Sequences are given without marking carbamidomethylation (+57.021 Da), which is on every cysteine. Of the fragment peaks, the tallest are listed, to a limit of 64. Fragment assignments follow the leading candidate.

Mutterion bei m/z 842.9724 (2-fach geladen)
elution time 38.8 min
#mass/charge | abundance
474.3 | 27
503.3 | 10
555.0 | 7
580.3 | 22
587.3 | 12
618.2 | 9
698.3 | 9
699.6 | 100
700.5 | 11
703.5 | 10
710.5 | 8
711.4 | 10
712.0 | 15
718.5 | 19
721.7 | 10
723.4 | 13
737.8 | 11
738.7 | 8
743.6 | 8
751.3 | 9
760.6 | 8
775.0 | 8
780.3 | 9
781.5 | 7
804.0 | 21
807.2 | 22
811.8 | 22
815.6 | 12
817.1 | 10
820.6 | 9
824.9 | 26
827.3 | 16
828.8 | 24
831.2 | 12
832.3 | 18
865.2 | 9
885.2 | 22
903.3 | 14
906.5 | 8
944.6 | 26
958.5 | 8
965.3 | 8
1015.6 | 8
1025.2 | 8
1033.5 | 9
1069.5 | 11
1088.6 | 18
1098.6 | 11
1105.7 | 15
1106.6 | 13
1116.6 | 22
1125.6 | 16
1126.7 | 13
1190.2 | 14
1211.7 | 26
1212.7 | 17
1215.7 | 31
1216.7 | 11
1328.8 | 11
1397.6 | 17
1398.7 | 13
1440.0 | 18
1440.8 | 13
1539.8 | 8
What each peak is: 474.3 [y4], 587.3 [y5], 815.6 [y7], 944.6 [y8], 1015.6 [y9], 1116.6 [y10], 1215.7 [y11], 1328.8 [y12], 1098.6 [b11], 1211.7 [b12], 723.4 [b8-H2O], 1212.7 [b12+i], 1216.7 [y11+i]
Assignment: GEAVIVTAEEVIDIVK (secure)
Modifications: none
Chemical formula: C75H129N17O26
Calculated monoisotopic mass: 1683.9295 Da
Precursor error: +0.5 ppm
Intensity explained: 23%
Cleavages seen: 8 of 15
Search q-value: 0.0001
Residues whose order the peaks leave open: G1-V4, E10-V11, D13-K16

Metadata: The sample derives from Eubacterium limosum. Conditions of this sample: strain: ATCC 8486; genome: CP019962.1; material: cells; treatment: gamma-butyrobetaine as growth substrate; dose: 50 mM; medium: defined anaerobic low salt medium. The sample was digested using trypsin. MS used: Orbitrap Fusion. Fragments were measured at unit resolution, so match them within 0.5 m/z.